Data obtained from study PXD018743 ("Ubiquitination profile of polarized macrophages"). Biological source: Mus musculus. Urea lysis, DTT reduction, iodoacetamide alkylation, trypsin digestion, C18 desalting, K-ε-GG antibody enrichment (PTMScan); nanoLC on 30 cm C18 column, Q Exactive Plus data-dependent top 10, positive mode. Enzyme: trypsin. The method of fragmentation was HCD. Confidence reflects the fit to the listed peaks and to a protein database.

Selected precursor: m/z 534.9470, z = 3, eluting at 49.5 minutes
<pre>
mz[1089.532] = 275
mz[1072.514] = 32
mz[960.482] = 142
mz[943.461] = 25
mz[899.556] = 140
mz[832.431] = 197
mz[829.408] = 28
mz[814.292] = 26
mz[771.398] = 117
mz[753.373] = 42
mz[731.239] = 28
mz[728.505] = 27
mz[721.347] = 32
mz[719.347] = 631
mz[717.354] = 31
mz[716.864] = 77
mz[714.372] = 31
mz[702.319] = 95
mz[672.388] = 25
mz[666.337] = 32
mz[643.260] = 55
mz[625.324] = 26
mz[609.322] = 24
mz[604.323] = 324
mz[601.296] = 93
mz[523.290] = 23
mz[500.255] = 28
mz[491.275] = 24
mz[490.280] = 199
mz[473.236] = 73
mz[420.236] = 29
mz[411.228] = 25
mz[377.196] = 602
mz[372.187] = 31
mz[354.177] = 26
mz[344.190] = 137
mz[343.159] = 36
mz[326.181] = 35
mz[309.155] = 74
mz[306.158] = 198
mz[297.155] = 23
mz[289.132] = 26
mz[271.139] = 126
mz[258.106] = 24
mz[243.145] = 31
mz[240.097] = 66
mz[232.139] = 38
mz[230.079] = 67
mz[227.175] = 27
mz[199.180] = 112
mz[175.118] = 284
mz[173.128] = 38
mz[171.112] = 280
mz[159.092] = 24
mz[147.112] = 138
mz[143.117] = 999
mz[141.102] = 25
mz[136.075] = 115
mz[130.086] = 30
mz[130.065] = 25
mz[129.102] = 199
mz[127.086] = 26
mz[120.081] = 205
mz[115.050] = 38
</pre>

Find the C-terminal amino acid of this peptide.
Residue: arginine (R).

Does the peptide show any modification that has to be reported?
Yes, it has a diglycine remnant of ubiquitin on K4.

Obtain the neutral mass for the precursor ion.
M = (m/z − 1.00728) × 3 = 1601.819 Da.

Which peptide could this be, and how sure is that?
GLTK[+114.0429]EQIDNLAMR
ID confidence: 99%

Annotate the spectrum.
143.12	a2
719.35	y6
377.20	y3
604.32	y5
175.12	y1
171.11	b2
1089.53	y9
490.28	y4
306.16	y2
832.43	y7
960.48	y8
344.19	int. TK[+114.0429]
771.40	b6
702.32	y6-NH3
601.30	int. TK[+114.0429]EQ
716.86	y11²⁺
473.24	int. TK[+114.0429]E
230.08	int. DN
240.10	int. EQ-H2O
343.16	int. IDN
326.18	int. TK[+114.0429]-H2O
666.34	y10²⁺
1072.51	y9-NH3
372.19	int. K[+114.0429]E
500.26	b8²⁺
289.13	y2-NH3
625.32	b5-H2O
354.18	int. K[+114.0429]E-H2O
943.46	y8-NH3
258.11	int. EQ